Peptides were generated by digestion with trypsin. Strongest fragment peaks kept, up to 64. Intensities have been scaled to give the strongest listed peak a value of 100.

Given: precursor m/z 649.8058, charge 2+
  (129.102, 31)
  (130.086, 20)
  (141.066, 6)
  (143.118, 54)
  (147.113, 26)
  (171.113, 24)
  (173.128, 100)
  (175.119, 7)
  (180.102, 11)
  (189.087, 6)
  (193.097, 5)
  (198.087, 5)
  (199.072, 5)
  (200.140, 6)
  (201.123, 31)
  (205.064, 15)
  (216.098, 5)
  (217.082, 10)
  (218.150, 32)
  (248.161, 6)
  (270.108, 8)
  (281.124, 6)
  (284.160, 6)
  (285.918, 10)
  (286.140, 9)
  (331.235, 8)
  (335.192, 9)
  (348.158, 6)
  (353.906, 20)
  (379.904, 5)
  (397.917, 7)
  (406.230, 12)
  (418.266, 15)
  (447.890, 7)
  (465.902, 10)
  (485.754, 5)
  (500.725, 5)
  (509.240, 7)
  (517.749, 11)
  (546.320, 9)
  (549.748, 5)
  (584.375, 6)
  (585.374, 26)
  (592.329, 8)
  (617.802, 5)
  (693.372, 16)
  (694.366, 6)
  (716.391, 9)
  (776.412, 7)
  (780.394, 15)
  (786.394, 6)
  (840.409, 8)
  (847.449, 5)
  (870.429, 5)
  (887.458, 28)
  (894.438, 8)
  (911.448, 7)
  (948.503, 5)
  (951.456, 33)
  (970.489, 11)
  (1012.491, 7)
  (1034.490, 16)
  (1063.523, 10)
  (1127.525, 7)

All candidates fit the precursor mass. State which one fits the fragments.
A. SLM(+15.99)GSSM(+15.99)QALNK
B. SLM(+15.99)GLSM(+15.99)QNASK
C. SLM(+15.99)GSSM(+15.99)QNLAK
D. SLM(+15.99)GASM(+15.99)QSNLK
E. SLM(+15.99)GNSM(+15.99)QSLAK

E fits best. Match counts for b and y ions: 6 for A, 6 for B, 8 for C, 6 for D and 11 for E.

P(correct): 0.99
Annotation: y1-H2O at 129.10; y1-NH3 at 130.09; y1 at 147.11; a2 at 173.13; y2-H2O at 200.14; b2 at 201.12; y2 at 218.15; b3-CH4SO at 284.16; y3 at 331.24; b3 at 348.16; y4 at 418.27; y10-CH4SO 2+ at 517.75; y5 at 546.32; y10 2+ at 549.75; y7-CH4SO at 716.39; y7 at 780.39; y9-CH4SO at 887.46; y8 at 894.44; y9 at 951.46; y10-CH4SO at 1034.49